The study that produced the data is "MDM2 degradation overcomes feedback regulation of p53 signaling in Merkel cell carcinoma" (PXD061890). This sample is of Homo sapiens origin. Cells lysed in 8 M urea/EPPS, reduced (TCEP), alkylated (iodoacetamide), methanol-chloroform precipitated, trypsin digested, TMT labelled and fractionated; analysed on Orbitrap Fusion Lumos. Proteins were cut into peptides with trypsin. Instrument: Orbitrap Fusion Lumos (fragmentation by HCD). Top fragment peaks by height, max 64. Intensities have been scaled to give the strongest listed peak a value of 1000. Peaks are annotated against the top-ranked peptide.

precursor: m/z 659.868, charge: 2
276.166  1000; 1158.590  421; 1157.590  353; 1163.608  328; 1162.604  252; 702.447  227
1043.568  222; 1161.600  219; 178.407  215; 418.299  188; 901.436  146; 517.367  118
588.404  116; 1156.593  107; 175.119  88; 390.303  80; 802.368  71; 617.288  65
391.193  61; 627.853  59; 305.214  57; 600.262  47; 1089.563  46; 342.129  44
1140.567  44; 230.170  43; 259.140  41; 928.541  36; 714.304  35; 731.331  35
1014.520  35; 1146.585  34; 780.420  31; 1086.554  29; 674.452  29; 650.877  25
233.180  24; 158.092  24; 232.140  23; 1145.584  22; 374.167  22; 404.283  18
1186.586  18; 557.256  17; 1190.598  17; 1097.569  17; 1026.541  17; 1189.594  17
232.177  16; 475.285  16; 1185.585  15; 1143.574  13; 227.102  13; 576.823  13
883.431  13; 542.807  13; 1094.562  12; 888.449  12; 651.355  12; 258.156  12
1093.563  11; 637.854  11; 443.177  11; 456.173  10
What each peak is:
175.119 y1
276.166 y2
391.193 y3
617.288 y5
731.331 y6
802.368 y7
901.436 y8
418.299 b1
517.367 b2
588.404 b3
702.447 b4
928.541 b6
1043.568 b7
158.092 y1-NH3
258.156 y2-H2O
259.140 y2-NH3
374.167 y3-NH3
600.262 y5-NH3
714.304 y6-NH3
883.431 y8-H2O
1026.541 b7-NH3
390.303 a1
674.452 a4
651.355 precursor-NH3^2
227.102 int PE
342.129 int PED
443.177 int PEDT
456.173 int NPED
305.214 whole tag
Interpretation: (tmtpro)-IVANPEDTR
Certainty: 99%
Molecular formula: C50[13C]7H96N14[15N]2O19; Theoretical neutral mass: 1317.7213 Da; Intensity explained: 53%; Bond coverage: 7 of 8; Protein: Small ribosomal subunit protein uS15m (MRPS15, P82914); Taxon: Homo sapiens